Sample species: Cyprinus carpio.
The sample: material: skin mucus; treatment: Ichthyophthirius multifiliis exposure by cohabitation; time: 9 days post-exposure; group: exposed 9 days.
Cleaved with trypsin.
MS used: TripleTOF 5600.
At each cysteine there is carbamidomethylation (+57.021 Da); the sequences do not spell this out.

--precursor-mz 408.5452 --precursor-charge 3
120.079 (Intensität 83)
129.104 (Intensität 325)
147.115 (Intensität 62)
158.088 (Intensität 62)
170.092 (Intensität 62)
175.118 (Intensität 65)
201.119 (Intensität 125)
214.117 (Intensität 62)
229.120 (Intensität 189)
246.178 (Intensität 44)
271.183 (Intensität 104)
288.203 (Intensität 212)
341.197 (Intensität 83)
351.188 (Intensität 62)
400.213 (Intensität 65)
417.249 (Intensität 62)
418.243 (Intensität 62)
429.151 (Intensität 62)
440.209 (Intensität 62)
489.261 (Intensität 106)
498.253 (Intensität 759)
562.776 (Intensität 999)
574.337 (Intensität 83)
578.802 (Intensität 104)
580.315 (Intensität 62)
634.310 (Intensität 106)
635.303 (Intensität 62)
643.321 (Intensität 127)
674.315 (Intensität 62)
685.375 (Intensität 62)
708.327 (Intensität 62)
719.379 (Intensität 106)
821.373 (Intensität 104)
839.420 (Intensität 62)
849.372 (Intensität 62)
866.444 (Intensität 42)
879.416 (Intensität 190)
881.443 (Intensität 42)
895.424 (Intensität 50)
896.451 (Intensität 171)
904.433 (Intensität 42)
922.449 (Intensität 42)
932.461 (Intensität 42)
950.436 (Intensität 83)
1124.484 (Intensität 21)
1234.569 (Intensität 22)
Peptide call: VEVCREYLR (99%)
PTMs: only the fixed ones; Intensity explained: 53%; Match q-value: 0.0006; Neutral mass: 1222.614 Da
Assigned peaks:
120.079 (Intensität 83) (?)
129.104 (Intensität 325) (?)
147.115 (Intensität 62) (?)
158.088 (Intensität 62) (?)
170.092 (Intensität 62) (?)
175.118 (Intensität 65) (y_1+)
201.119 (Intensität 125) (?)
214.117 (Intensität 62) (?)
229.120 (Intensität 189) (b_2+)
246.178 (Intensität 44) (?)
271.183 (Intensität 104) (?)
288.203 (Intensität 212) (y_2+)
341.197 (Intensität 83) (?)
351.188 (Intensität 62) (?)
400.213 (Intensität 65) (?)
417.249 (Intensität 62) (?)
418.243 (Intensität 62) (?)
429.151 (Intensität 62) (?)
440.209 (Intensität 62) (y_6-NH3++)
489.261 (Intensität 106) (y_7-H2O++)
498.253 (Intensität 759) (y_7++)
562.776 (Intensität 999) (y_8++)
574.337 (Intensität 83) (?)
578.802 (Intensität 104) (?)
580.315 (Intensität 62) (y_4+)
634.310 (Intensität 106) (?)
635.303 (Intensität 62) (?)
643.321 (Intensität 127) (?)
674.315 (Intensität 62) (?)
685.375 (Intensität 62) (?)
708.327 (Intensität 62) (?)
719.379 (Intensität 106) (y_5-NH3+)
821.373 (Intensität 104) (?)
839.420 (Intensität 62) (?)
849.372 (Intensität 62) (?)
866.444 (Intensität 42) (?)
879.416 (Intensität 190) (y_6-NH3+)
881.443 (Intensität 42) (?)
895.424 (Intensität 50) (?)
896.451 (Intensität 171) (y_6+)
904.433 (Intensität 42) (?)
922.449 (Intensität 42) (?)
932.461 (Intensität 42) (?)
950.436 (Intensität 83) (?)
1124.484 (Intensität 21) (?)
1234.569 (Intensität 22) (?)